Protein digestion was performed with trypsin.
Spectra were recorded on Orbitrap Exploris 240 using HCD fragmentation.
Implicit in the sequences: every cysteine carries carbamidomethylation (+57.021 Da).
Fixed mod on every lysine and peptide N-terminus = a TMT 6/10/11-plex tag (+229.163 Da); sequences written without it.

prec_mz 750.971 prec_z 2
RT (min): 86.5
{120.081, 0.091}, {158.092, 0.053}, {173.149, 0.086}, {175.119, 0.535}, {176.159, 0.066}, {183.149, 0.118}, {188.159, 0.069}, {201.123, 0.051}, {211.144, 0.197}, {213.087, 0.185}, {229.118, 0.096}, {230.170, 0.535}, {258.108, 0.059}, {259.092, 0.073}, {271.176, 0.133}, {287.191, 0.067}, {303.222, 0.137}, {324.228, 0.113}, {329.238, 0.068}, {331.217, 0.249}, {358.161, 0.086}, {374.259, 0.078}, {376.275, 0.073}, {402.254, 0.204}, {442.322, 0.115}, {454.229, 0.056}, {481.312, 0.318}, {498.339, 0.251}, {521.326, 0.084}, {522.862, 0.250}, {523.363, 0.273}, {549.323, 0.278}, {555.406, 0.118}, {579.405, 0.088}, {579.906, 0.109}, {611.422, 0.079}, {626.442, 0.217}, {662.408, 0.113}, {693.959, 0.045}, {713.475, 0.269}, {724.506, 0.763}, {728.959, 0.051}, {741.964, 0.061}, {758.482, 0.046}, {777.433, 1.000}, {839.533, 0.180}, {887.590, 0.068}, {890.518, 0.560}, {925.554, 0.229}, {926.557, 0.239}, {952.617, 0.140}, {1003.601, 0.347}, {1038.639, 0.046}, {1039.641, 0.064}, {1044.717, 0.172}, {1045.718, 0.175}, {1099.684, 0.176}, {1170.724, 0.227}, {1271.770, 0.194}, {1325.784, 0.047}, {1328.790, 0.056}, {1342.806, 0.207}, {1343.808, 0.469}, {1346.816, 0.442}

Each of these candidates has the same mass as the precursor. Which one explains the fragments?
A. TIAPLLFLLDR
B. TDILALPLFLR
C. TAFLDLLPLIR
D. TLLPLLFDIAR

Select C (TAFLDLLPLIR). Counting the matched b and y ions gives 3 for A, 4 for B, 15 for C and 3 for D.

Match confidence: 99%
Peak annotations: 777.433 -> b5, 724.506 -> y6, 890.518 -> b6, 175.119 -> y1, 230.170 -> cleaved tag, 1003.601 -> b7, 481.312 -> y4-NH3, 549.323 -> b3, 498.339 -> y4, 331.217 -> b1, 1170.724 -> y10, 402.254 -> b2, 211.144 -> int. LP, 839.533 -> y7, 1099.684 -> y9, 952.617 -> y8, 303.222 -> a1, 271.176 -> y2-NH3, 183.149 -> int. LP-CO, 324.228 -> int. LLP, 662.408 -> b4, 229.118 -> int. LD, 120.081 -> imm F, 521.326 -> a3, 611.422 -> y5, 374.259 -> a2, 741.964 -> parent-H2O++, 158.092 -> y1-NH3, 201.123 -> int. LD-CO